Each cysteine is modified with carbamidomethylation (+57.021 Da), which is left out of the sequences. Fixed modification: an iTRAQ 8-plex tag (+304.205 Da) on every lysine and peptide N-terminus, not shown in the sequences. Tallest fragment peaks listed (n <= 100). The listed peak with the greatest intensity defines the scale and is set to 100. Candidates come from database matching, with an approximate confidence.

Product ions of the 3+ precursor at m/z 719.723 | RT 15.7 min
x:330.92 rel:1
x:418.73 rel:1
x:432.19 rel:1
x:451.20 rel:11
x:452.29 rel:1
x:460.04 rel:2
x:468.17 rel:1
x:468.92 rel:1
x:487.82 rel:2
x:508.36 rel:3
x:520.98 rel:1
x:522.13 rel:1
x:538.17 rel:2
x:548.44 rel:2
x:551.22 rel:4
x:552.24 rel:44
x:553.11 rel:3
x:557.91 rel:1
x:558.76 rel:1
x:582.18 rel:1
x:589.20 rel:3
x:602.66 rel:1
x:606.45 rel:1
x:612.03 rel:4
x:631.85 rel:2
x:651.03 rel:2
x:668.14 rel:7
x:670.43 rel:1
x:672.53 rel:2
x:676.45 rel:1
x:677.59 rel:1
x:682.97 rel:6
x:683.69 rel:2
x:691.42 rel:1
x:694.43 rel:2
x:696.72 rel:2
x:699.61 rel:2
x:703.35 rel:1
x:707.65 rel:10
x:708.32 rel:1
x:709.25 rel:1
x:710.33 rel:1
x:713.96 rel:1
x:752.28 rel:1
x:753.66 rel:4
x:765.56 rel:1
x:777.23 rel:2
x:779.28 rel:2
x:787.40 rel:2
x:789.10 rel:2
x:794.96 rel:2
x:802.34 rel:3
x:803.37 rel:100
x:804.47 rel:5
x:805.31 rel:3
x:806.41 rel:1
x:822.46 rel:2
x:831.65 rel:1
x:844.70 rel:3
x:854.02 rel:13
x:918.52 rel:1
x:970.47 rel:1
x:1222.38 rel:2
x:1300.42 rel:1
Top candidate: QDEVSTEELGNVTK
Estimated confidence: 0.99
Modifications: only the fixed ones; Calculated mass: 2156.1422 Da; Explained intensity: 65%; Cleavages seen: 6 of 13; Protein match: UBP3-associated protein BRE5 (BRE5, P53741); Position in protein: 248-261; Taxon: Saccharomyces cerevisiae; Measured neutral mass: 2156.147 Da; Residues whose order the peaks leave open: Q1-E8
Assignments:
  451.20 y1
  452.29 y1 iso1
  552.24 y2
  553.11 y2 iso1
  612.03 b8++
  668.14 b9++
  696.72 b10++
  753.66 b11++
  803.37 b12++
  822.46 y5
  854.02 b13++ or y13-H2O++

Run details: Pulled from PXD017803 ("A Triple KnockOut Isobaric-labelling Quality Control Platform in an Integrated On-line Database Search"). Origin (species): Saccharomyces cerevisiae. The study presents a quality control platform for isobaric-tag (TMTpro) quantification built on a Triple Knock-Out yeast digest standard, in which knockout channels reveal ratio compression from ion interference. Labelled standard digests are acquired with different acquisition methods to compare interference and instrument performance. Yeast digests labelled with TMTpro following the SL-TMT protocol; analysed on Orbitrap Fusion/Fusion Lumos by real-time search SPS-MS3 or high-resolution MS2. enzyme=trypsin. Which fragmentation method? CID. Low-resolution MS/MS; allow 0.5 m/z on fragment masses.